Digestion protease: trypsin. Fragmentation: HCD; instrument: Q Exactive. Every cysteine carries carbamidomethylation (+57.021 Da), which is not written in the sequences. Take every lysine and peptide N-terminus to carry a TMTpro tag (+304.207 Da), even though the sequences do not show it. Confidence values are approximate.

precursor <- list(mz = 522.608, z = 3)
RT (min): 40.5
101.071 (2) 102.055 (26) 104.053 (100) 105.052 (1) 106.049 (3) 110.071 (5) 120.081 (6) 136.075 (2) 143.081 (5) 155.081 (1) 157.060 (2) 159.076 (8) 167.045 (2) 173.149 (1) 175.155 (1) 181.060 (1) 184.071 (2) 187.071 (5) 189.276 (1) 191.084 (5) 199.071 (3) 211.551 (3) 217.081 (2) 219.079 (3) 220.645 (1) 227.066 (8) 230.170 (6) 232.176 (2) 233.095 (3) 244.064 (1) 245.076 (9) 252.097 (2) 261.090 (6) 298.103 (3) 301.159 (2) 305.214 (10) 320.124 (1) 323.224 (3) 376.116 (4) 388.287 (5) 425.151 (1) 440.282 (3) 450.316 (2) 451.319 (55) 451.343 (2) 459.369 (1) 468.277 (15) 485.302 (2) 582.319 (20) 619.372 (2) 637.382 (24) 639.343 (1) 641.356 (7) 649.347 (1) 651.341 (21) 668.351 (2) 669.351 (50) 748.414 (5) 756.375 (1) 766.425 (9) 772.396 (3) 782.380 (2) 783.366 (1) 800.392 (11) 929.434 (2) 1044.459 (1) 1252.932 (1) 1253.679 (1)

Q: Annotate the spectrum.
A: 102.06 -> E immonium | 104.05 -> M immonium | 136.08 -> Y immonium | 159.08 -> DA-CO internal | 187.07 -> DA internal | 191.08 -> SM-CO internal | 217.08 -> ED-CO internal | 219.08 -> SM internal | 227.07 -> ED-H2O internal | 233.10 -> ME-CO internal | 245.08 -> ED internal | 261.09 -> ME internal | 305.21 -> whole tag | 376.12 -> MED internal | 440.28 -> a1 | 451.32 -> y1 | 468.28 -> b1 | 582.32 -> b2 | 619.37 -> y3-H2O | 637.38 -> y3 | 641.36 -> a3 | 651.34 -> b3-H2O | 669.35 -> b3 | 748.41 -> y4-H2O | 766.43 -> y4 | 772.40 -> a4 | 782.38 -> b4-H2O | 783.37 -> b4-NH3 | 800.39 -> b4 | 929.43 -> b5 | 1044.46 -> b6

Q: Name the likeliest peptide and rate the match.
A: {"YNSMEDAK": 0.99}

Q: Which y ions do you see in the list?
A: y1, y3 and y4.